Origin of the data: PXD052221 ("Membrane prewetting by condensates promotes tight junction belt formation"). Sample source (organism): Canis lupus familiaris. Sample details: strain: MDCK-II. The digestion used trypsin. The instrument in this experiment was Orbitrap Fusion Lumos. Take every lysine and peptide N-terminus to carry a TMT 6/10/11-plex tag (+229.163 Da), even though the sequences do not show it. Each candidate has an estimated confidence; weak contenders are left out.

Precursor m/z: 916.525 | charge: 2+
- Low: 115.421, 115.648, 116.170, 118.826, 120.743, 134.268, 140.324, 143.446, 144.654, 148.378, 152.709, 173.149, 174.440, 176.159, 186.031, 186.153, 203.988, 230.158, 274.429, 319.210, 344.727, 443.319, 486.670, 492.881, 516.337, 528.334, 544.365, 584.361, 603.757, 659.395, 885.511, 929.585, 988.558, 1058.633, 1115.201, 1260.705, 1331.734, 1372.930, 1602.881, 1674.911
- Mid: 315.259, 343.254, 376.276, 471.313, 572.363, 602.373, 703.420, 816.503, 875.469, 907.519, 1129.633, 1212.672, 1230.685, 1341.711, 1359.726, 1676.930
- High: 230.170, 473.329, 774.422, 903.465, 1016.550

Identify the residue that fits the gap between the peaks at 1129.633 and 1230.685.
The distance between the peaks is 101.052, which fits the residue mass of threonine (T), 101.048.

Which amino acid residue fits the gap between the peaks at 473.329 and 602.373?
The peaks are 129.044 apart, matching glutamate (E) with residue mass 129.043.

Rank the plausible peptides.
LQTSDELLTEPK
Certainty: almost certain, 99%

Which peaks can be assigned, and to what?
473.329 (y2), 230.170 (whole tag), 903.465 (b6), 1016.550 (b7), 774.422 (b5), 343.254 (b1), 1129.633 (b8), 471.313 (b2), 1359.726 (b10), 315.259 (a1), 376.276 (y1), 703.420 (y4), 602.373 (y3), 1341.711 (b10-H2O), 875.469 (a6), 1230.685 (b9), 907.519 (p-H2O(2+)), 1212.672 (b9-H2O), 572.363 (b3), 816.503 (y5), 929.585 (y6), 988.558 (a7), 1260.705 (y9), 1058.633 (y7), 544.365 (a3), 584.361 (y3-H2O), 443.319 (a2), 1331.734 (a10), 659.395 (b4)

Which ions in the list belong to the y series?
y1, y2, y3, y4, y5, y6, y7 and y9.